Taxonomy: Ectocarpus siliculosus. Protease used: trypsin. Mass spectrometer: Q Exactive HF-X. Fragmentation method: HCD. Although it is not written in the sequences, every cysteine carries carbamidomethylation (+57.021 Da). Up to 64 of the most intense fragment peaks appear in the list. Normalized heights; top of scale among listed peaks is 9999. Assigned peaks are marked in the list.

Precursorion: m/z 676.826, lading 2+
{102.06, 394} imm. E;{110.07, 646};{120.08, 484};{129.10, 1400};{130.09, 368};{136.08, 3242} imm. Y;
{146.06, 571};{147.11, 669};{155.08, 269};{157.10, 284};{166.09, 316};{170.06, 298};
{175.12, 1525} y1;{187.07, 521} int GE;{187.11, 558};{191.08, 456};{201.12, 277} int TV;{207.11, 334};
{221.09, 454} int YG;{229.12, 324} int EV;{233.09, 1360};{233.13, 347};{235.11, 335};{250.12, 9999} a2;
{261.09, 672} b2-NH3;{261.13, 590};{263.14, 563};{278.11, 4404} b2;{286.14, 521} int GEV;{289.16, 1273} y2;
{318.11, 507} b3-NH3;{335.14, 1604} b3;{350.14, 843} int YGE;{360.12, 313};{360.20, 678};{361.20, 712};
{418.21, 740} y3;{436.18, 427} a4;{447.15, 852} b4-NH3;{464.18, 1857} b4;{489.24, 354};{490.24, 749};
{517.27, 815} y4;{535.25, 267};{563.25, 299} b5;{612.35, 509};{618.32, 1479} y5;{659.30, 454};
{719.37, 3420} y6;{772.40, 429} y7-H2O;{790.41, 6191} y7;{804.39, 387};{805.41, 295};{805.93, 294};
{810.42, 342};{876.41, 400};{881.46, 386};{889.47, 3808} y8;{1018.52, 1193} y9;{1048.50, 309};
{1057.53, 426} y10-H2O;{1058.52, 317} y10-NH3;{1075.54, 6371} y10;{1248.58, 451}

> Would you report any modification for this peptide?
No, none to report.

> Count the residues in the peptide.
12 amino acid residues.

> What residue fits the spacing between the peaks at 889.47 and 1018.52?
The interval measures 129.05 and matches glutamate (E), residue mass 129.04.

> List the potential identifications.
NYGEVATTVENR
Assignment confidence: firm

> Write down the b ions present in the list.
b2, b3, b4 and b5.

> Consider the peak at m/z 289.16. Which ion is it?
The ion y2 gives the peak at m/z 289.16; it corresponds to the last 2 residues (NR), charge 1+.

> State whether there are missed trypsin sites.
Missed cleavages: none.